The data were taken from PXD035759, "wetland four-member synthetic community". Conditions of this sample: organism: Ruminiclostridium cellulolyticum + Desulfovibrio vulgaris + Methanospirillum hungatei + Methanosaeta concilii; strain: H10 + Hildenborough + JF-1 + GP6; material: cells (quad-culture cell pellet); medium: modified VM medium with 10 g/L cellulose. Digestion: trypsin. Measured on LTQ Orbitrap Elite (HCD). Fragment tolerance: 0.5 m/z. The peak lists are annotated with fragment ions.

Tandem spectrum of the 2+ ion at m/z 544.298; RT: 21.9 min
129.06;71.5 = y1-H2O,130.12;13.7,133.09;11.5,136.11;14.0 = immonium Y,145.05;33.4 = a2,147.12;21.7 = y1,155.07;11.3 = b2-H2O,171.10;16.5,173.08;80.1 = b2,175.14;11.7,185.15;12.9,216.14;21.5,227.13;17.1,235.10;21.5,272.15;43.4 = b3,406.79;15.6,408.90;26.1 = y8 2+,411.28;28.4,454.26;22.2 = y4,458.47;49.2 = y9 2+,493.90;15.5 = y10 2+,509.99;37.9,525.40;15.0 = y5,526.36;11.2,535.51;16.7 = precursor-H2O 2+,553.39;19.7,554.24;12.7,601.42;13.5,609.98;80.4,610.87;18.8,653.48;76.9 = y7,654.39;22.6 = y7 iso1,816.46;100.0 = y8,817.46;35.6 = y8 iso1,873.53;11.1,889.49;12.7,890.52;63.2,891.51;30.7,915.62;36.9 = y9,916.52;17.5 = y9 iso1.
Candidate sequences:
1) TAVYGAAHGIK, 99%
Modified residues: none | Intensity explained: 60% | Bonds covered: 7 of 10 | Source protein: Pyrophosphate--fructose 6-phosphate 1-phosphotransferase (pfp, B8I4R1) | Residues: 38-48 | Protein's organism: Ruminiclostridium cellulolyticum | Measured neutral mass: 1086.581 Da | Specificity: one end was not made by the enzyme